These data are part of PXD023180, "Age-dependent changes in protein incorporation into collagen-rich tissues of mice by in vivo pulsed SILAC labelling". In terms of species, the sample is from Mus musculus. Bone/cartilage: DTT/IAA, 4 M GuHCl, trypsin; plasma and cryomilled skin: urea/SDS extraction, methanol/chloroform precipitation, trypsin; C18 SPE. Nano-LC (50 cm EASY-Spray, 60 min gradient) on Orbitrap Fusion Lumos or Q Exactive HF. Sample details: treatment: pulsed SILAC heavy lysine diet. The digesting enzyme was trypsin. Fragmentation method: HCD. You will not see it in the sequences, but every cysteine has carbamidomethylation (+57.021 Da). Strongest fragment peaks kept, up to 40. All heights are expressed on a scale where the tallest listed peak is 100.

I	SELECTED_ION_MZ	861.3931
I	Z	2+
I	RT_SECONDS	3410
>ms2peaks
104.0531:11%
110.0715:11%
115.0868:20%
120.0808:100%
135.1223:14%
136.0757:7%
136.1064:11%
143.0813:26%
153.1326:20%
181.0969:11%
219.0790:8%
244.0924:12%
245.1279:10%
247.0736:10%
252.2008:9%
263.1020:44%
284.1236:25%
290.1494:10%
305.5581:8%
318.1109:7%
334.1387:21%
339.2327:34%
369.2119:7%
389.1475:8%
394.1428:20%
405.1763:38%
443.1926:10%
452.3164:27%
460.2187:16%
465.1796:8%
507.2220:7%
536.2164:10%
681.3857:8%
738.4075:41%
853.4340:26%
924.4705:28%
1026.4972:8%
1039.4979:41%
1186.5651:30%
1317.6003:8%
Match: AAFDMFDADGGGDISVK(+6)
Confidence in the match: firm, 99%
Alternative assignments: none
Formula: C68[13C]6H110N18O27S
Theoretical neutral mass: 1720.7710 Da
Matched intensity: 82%
Cleavages seen: 13 of 16
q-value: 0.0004
Order not fixed by the main ion series: G11-D13
Interpreted peaks: [(120.0808, "immonium F"), (263.1020, "FD internal"), (1039.4979, "y11"), (738.4075, "y8"), (405.1763, "b4"), (339.2327, "y3"), (1186.5651, "y12"), (924.4705, "y10"), (452.3164, "y4"), (853.4340, "y9"), (143.0813, "b2"), (334.1387, "AFD internal"), (115.0868, "a2"), (153.1326, "y1"), (394.1428, "FDM internal"), (135.1223, "y1-H2O"), (244.0924, "ADG internal"), (104.0531, "immonium M"), (136.1064, "y1-NH3"), (247.0736, "DM internal"), (536.2164, "b5"), (290.1494, "b3"), (252.2008, "y2"), (465.1796, "AFDM internal"), (219.0790, "DM-CO internal"), (1317.6003, "y13"), (681.3857, "y7")]